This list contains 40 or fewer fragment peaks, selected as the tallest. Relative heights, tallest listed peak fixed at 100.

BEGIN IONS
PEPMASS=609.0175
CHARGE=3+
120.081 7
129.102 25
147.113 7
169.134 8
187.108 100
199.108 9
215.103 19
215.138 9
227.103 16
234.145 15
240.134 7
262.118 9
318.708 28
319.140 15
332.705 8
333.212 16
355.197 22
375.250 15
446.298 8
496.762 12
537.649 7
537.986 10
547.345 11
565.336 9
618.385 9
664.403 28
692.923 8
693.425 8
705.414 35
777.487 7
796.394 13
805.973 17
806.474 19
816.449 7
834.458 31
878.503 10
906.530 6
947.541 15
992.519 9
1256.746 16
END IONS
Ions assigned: 187.108 (a2); 705.414 (y7); 834.458 (y8); 664.403 (internal PEKPIV); 129.102 (y1-H2O); 355.197 (internal PEK); 215.103 (b2); 806.474 (y15++ iso1); 805.973 (y15++); 227.103 (internal PE); 1256.746 (y12); 333.212 (y3); 234.145 (y2); 947.541 (y9); 547.345 (y5); 537.986 (y15+++ iso1); 878.503 (b8); 565.336 (internal PEKPI); 618.385 (y6); 215.138 (y4-NH3++); 199.108 (internal PE-CO); 693.425 (y13++ iso1); 446.298 (y4); 692.923 (y13++); 147.113 (y1); 816.449 (y8-H2O); 537.649 (y15+++)
Best candidate: DVPEKPIVIESATIVSK
Conf.: very high, 99%
Modified residues: none | Elemental formula: C82H141N19O27 | Calculated monoisotopic mass: 1824.0244 Da | Error: +3.4 ppm | Share of listed intensity explained: 77% | Bond coverage: 12 of 16 | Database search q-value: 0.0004 | Source protein: Peptidyl-prolyl cis-trans isomerase (C7S16_1275, A0AAW9D422) | Protein's organism: Burkholderia thailandensis | Precursor neutral mass: 1824.031 Da

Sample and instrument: Species in the dataset: Homo sapiens and Burkholderia thailandensis. Proteolytic enzyme: trypsin. Mass spectrometer: Q Exactive.